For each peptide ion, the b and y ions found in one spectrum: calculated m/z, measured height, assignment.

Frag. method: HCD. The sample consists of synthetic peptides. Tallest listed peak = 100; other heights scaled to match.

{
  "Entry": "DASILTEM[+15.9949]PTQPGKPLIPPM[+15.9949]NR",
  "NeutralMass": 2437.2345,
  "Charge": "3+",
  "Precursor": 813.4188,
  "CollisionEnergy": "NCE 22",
  "mzs": [175.119,187.071,274.103,315.655,387.187,477.266,500.271,601.319,618.350,630.303,682.379,730.362,743.387,781.430,791.893,848.435,854.947,877.397,904.977,919.469,953.524,969.992,1026.534,1083.077,1203.556],
  "intensities": [4,5,22,6,28,14,20,7,55,41,4,4,6,68,5,4,36,12,4,41,26,100,86,9,10],
  "ann": ["y1","b2","b3","y5(2+)","b4","y8(2+)","b5","b6","y11(2+)","y5","y12(2+)","b7","y6","y14(2+)","b15(2+)","b16(2+)","y15(2+)","b8","b17(2+)","y16(2+)","y8","y17(2+)","y18(2+)","y19(2+)","b11"]
}

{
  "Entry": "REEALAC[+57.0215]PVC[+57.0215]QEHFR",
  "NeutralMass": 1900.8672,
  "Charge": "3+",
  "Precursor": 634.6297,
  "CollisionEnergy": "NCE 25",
  "mzs": [175.119,230.127,286.151,294.648,300.161,322.187,335.680,358.677,415.194,415.695,438.693,459.246,464.221,486.231,488.227,513.755,536.753,588.289,593.771,599.315,616.769,652.287,657.800,670.352,708.829,716.347,722.321,744.348,790.851,830.383,864.385,873.390,876.378,927.435,975.447,1026.504,1072.499,1186.534,1232.530,1303.567,1314.593,1443.635],
  "intensities": [9,5,1,1,3,15,23,2,3,22,23,14,7,13,3,5,94,16,1,38,26,3,1,100,1,22,2,1,8,89,4,1,79,1,12,13,56,2,3,1,1,2],
  "ann": ["y1","y3(2+)","b2","y4(2+)","b5(2+)","y2","b6(2+)","y5(2+)","b3","b7(2+)","y6(2+)","y3","b8(2+)","b4","y7(2+)","b9(2+)","y8(2+)","y4","b10(2+)","b5","y9(2+)","y10(2+)","b11(2+)","b6","y11(2+)","y5","b12(2+)","y12(2+)","b13(2+)","b7","b14(2+)","y14(2+)","y6","b8","y7","b9","y8","b10","y9","y10","b11","b12"]
}

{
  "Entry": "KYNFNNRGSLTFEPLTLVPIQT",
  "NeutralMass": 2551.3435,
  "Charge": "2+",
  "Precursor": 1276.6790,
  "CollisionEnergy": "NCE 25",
  "mzs": [120.066,248.124,361.208,406.208,458.261,553.277,557.329,667.320,670.413,771.461,781.363,786.384,834.910,891.452,937.464,941.976,981.598,994.485,998.518,1048.052,1081.517,1096.579,1110.641,1153.121,1194.601,1217.150,1295.649,1442.718],
  "intensities": [1,16,1,1,100,1,13,1,1,1,1,2,1,3,1,7,8,1,21,67,1,3,1,7,2,7,1,1],
  "ann": ["y1","y2","y3","b3","y4","b4","y5","b5","y6","y7","b6","b13(2+)","b14(2+)","b15(2+)","b7","b16(2+)","y9","b8","b17(2+)","b18(2+)","b9","b19(2+)","y10","b20(2+)","b10","b21(2+)","b11","b12"]
}

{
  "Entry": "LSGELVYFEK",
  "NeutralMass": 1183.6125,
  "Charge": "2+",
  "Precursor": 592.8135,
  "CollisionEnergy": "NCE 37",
  "mzs": [147.113,201.123,258.145,276.155,387.187,423.224,500.271,586.287,599.340,685.356,798.440,909.472,927.482,984.504,1071.536],
  "intensities": [24,35,36,37,40,75,2,100,1,41,29,2,5,33,35],
  "ann": ["y1","b2","b3","y2","b4","y3","b5","y4","b6","y5","y6","b8","y7","y8","y9"]
}

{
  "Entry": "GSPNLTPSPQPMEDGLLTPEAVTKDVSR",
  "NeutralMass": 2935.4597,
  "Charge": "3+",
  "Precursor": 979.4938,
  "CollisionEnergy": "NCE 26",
  "mzs": [175.119,356.156,361.219,469.241,476.246,551.299,570.288,601.822,604.341,658.364,705.389,743.417,754.373,804.457,979.484,979.499,1043.528,1092.054,1101.590,1135.570,1184.097,1202.638,1234.620,1291.162,1315.722,1485.827],
  "intensities": [3,3,1,8,1,10,19,3,1,1,2,2,1,1,100,100,2,14,14,4,58,5,17,4,2,3],
  "ann": ["y1","b4","y3","b5","y4","y10(2+)","b6","y11(2+)","y5","y12(2+)","y6","y14(2+)","b8","y7","b10","y18(2+)","y19(2+)","y20(2+)","y10","y21(2+)","y22(2+)","y11","y23(2+)","y24(2+)","y12","y14"]
}

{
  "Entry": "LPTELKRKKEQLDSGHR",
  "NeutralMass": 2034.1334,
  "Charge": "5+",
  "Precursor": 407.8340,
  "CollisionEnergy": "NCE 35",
  "mzs": [156.593,175.119,185.103,211.144,228.619,312.178,342.675,369.199,399.883,451.273,456.231,494.615,527.310,532.309,535.273,554.318,556.321,571.258,575.324,575.328,599.320,609.006,676.406,677.371,684.342,741.418,797.960,812.401,862.482,862.489,941.444],
  "intensities": [14,67,10,3,29,19,6,33,7,4,100,4,2,23,2,5,1,69,15,15,4,44,3,6,20,6,8,6,1,1,5],
  "ann": ["y2(2+)","y1","y3(2+)","b2","y4(2+)","y2","y6(2+)","y3","y10(3+)","b11(3+)","y4","y12(3+)","b13(3+)","y13(3+)","y9(2+)","b5","b14(3+)","y5","y14(3+)","b15(3+)","y10(2+)","y15(3+)","b11(2+)","y11(2+)","y6","y12(2+)","y13(2+)","y7","y14(2+)","b15(2+)","y8"]
}

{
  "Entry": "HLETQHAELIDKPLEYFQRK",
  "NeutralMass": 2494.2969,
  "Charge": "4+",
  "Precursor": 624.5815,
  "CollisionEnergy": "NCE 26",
  "mzs": [147.113,251.150,373.683,409.201,473.723,530.265,540.795,542.626,604.843,609.299,629.676,644.320,718.898,741.404,749.059,775.440,786.753,839.962,870.447,875.480],
  "intensities": [36,59,81,65,80,65,57,23,28,64,31,66,35,38,100,49,57,82,26,72],
  "ann": ["y1","b2","b6(2+)","b7(2+)","b8(2+)","b9(2+)","y8(2+)","b14(3+)","y9(2+)","b5","y15(3+)","b11(2+)","y11(2+)","y5","y18(3+)","y12(2+)","y19(3+)","y13(2+)","y6","y14(2+)"]
}

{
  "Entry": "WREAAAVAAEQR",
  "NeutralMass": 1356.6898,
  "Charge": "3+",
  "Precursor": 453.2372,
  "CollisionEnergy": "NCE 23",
  "mzs": [175.119,216.614,252.132,272.137,287.651,303.178,307.656,337.185,343.174,372.704,392.709,428.227,432.220,443.741,463.746,472.230,503.257,543.267,574.294,586.313,614.305,673.363,685.342,744.400,784.410,855.447,926.484],
  "intensities": [3,1,7,1,21,14,2,11,13,1,15,12,33,1,1,1,71,3,100,1,13,10,87,2,33,7,1],
  "ann": ["y1","y3(2+)","y4(2+)","b4(2+)","y5(2+)","y2","b5(2+)","y6(2+)","b6(2+)","y7(2+)","b7(2+)","b8(2+)","y3","y9(2+)","b9(2+)","b3","y4","b4","y5","y11(2+)","b5","y6","b6","y7","b7","b8","b9"]
}

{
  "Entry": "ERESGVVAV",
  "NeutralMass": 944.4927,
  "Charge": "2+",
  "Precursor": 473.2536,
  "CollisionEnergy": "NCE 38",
  "mzs": [118.086,189.123,280.127,286.151,288.192,329.661,415.194,502.226,559.247,658.315,757.384,828.421],
  "intensities": [36,36,1,3,1,1,2,1,30,100,39,9],
  "ann": ["y1","y2","b5(2+)","b2","y3","b6(2+)","b3","b4","b5","b6","b7","b8"]
}

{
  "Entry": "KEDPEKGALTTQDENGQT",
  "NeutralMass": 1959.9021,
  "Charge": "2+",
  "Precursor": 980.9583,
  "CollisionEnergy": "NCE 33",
  "mzs": [120.066,248.124,258.145,305.146,373.172,419.188,470.225,535.280,548.231,585.804,599.267,649.833,663.258,707.346,727.362,771.868,784.384,791.317,794.876,828.889,855.421,857.400,892.364,921.429,968.505,993.412,1069.552,1170.600,1298.659,1362.650,1413.686,1588.745],
  "intensities": [1,10,8,3,100,5,7,1,3,1,21,3,3,14,29,6,7,3,3,11,21,16,3,11,27,3,16,11,7,3,5,2],
  "ann": ["y1","y2","b2","y3","b3","y4","b4","b10(2+)","y5","b11(2+)","b5","b12(2+)","y6","b13(2+)","b6","b14(2+)","b7","y7","y15(2+)","b15(2+)","b8","b16(2+)","y8","b17(2+)","b9","y9","b10","b11","b12","y13","b13","y15"]
}